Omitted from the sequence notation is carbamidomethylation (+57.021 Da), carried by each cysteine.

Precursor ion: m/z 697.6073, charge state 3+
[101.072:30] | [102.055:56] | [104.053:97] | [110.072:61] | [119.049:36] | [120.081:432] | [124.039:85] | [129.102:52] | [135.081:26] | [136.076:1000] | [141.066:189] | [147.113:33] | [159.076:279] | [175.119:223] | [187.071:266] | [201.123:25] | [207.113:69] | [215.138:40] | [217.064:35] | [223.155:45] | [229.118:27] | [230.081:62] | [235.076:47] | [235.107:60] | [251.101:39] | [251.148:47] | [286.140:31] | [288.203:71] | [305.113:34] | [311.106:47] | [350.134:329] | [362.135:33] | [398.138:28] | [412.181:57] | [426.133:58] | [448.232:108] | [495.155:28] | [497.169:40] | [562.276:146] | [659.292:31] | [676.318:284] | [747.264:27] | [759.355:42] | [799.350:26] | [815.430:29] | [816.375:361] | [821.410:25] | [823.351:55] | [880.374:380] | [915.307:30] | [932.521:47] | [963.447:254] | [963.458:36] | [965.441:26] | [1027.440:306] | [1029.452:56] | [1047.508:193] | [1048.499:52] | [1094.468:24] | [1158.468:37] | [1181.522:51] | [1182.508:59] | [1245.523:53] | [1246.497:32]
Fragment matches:
175.119 y1 +R
288.203 y2 +I
448.232 y3 +C
562.276 y4 +N
676.318 y5 +N
823.351 y6 +M(+15.99)
412.181 y6(2+)
880.374 y7 +G
1027.440 y8 +F
1245.523 y10 +SM
187.071 b2 +GE
350.134 b3 +Y
659.292 y5-NH3
759.355 y6-CH4SO
816.375 y7-CH4SO
963.447 y8-CH4SO
1181.522 y10-CH4SO
159.076 a2
207.113 internal YA-CO
217.064 internal M(+15.99)S-H2O
235.076 internal M(+15.99)S
235.107 internal YA
311.106 internal YM(+15.99)
398.138 internal YM(+15.99)S
426.133 internal DYM(+15.99)
497.169 internal ADYM(+15.99)
102.055 imm. E
104.053 imm. M
120.081 imm. F
136.076 imm. Y
ID: GEYADYM(+15.99)SMFGM(+15.99)NNCIR
Assignment confidence: confident
Next best: none found
Formula: C86H127N23O30S4; Calculated mass: 2089.8002 Da; Precursor mass error: -0.1 ppm

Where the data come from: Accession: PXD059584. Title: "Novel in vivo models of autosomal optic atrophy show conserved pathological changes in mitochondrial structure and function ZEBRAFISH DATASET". Sample origin: Danio rerio. Sample conditions: material: larval heads. Digestion protease: trypsin. The instrument was Q Exactive. The peak lists were processed by MaxQuant, which moves fragments of known charge to their 1+ m/z.